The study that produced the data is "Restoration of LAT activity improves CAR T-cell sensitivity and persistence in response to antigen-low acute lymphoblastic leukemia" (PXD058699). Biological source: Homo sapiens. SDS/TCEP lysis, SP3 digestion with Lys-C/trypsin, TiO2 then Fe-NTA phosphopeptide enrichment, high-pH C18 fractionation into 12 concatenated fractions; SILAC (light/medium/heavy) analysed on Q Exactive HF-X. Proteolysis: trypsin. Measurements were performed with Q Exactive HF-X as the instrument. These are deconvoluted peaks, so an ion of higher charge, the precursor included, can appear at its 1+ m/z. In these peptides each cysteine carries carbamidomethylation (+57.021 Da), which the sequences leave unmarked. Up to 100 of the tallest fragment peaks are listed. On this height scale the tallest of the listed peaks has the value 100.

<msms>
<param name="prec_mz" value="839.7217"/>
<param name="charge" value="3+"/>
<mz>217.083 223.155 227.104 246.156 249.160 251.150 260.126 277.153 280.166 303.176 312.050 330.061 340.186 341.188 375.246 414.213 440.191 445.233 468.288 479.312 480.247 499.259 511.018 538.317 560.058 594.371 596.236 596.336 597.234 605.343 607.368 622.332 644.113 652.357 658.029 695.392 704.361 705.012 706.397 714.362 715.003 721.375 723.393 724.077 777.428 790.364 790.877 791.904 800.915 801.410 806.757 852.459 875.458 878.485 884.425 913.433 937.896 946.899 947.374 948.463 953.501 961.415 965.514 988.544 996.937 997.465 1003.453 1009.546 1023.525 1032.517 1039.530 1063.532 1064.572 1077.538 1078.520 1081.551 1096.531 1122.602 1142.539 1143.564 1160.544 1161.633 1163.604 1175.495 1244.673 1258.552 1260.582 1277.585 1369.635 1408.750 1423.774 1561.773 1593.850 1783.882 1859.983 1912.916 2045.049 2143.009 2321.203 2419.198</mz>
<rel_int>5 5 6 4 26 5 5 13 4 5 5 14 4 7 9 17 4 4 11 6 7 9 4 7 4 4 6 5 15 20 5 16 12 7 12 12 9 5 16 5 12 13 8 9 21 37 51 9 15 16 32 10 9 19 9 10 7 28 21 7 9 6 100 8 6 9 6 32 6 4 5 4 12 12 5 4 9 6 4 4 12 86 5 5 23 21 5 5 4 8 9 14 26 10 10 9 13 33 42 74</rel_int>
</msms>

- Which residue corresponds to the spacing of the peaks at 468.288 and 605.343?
  The residue mass of histidine (H) is 137.059, which matches the gap of 137.055.

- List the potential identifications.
  YIK[+4.0251]ENS[+79.9663]PCVT[+79.9663]PVSTATHSLSR[+6.0201] (99%)

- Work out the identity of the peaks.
  y4 468.288 | y5 605.343 | y5++ 303.176 | y6 706.397 | y7 777.428 | y8 878.485 | y9 965.514 | y10 1064.572 | y11 1161.633 | y13++ 721.375 | b2 277.153 | b4 538.317 | b5 652.357 | b9 1175.495 | y2-NH3 251.150 | y12-H3PO4 1244.673 | y15-H3PO4++ 800.915 | y16-H3PO4++ 884.425 | y19-H3PO4 2143.009 | b9-H3PO4 1077.538 | b10-H3PO4 1258.552 | a2 249.160 | int. STA 260.126 | y15-H3PO4++ 13C 801.410

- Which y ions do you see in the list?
  y4, y5, y6, y7, y8, y9, y10, y11 and y13.